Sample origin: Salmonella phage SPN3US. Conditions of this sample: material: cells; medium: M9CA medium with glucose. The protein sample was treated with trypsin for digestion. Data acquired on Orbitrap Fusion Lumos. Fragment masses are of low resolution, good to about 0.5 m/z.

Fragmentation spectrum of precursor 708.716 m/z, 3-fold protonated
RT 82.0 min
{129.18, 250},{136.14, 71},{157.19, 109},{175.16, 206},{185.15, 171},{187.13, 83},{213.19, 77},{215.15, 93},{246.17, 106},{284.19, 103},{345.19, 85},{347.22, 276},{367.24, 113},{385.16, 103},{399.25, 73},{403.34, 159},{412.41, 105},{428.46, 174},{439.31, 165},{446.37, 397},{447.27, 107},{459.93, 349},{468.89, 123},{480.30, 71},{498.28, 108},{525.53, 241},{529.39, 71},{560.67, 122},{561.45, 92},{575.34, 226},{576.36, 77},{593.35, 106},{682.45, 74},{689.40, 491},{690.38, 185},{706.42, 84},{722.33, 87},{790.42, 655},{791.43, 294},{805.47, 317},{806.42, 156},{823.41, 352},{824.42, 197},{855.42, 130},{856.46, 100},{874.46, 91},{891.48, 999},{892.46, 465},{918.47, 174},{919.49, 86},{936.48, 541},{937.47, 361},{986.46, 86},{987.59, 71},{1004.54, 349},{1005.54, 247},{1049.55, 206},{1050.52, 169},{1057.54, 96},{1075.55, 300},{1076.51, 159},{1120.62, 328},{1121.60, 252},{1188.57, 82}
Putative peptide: KYFPDATILALTTNEVTAR, confident, 99%
Mods: none | Elemental formula: C96H154N24O30 | Cleavages seen: 14 of 18 | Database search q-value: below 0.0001 | Residues whose order the peaks leave open: K1-F3, P4-A6
Fragment annotation:
  891.48 y(8)
  790.42 y(7)
  936.48 b(8)
  689.40 y(6)
  892.46 y(8) 13C
  446.37 y(4)
  937.47 b(8) 13C
  823.41 b(7)
  1004.54 y(9)
  1120.62 b(10)
  805.47 b(7)-H2O
  1075.55 y(10)
  791.43 y(7) 13C
  347.22 y(3)
  1121.60 b(10) 13C
  1005.54 y(9) 13C
  525.53 b(9)^2
  575.34 y(5)
  1049.55 b(9)
  175.16 y(1)
  824.42 b(7) 13C
  690.38 y(6) 13C
  918.47 b(8)-H2O
  1050.52 b(9) 13C
  439.31 b(3)
  1076.51 y(10) 13C
  468.89 b(8)^2
  560.67 b(10)^2
  157.19 y(1)-H2O
  447.27 y(4) 13C
  246.17 y(2)
  412.41 b(7)^2
  1057.54 y(10)-H2O
  874.46 y(8)-NH3
  722.33 b(6)
  345.19 y(6)^2
  1188.57 y(11)
  576.36 y(5) 13C
  529.39 y(10)-H2O^2
  136.14 imm Y